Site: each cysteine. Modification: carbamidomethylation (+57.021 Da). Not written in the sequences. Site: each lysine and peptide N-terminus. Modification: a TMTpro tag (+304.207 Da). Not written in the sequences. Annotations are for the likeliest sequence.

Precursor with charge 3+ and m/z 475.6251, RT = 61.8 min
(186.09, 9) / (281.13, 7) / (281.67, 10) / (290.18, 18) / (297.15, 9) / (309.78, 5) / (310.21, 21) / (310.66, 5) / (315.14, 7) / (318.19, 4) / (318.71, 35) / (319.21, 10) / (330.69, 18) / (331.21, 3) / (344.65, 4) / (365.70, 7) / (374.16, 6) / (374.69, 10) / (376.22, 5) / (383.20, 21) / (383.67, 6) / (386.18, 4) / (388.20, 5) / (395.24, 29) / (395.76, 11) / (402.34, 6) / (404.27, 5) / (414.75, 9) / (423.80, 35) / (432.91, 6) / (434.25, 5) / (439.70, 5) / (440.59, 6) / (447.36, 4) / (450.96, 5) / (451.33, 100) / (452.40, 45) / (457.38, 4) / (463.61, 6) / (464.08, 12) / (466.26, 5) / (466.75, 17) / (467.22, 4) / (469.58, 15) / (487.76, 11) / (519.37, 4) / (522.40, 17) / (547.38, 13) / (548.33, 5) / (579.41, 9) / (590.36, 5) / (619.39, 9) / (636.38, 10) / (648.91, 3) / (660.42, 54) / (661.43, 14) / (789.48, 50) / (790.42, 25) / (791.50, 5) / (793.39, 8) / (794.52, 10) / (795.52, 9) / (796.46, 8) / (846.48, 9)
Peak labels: 290.18 is y2^2; 318.71 is y3^2; 383.20 is y4^2; 395.24 is b4^2; 414.75 is b5-H2O^2; 423.80 is b5^2; 434.25 is b1; 439.70 is y5^2; 451.33 is y1; 469.58 is prec-H2O^3; 519.37 is a2; 547.38 is b2; 548.33 is b2+i; 579.41 is y2; 619.39 is y3-NH3; 636.38 is y3; 660.42 is b3; 661.43 is b3+i; 789.48 is b4; 790.42 is b4+i; 846.48 is b5
Top candidate: ELLEGQK
Match probability: 99%
Competing matches: none
Calculated monoisotopic mass: 1423.8532 Da
Precursor mass error: +0.2 ppm
Bonds covered: 6 of 6
From protein: Cold shock protein (KY5_1988c, A0A291Q671)
Residues: 41-47
Precursor neutral mass: 1423.853 Da
Order not shown by the fragments: none

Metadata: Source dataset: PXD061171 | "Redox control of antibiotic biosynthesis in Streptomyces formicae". The sample was sourced from Streptomyces formicae. Conditions of this sample: material: whole-cell biomass; medium: SFM agar; time: 5 days growth. The enzyme used for digestion was trypsin. Mass spectrometer: Orbitrap Eclipse. Fragmentation method: CID. MS2 resolution: low (0.5 m/z tolerance).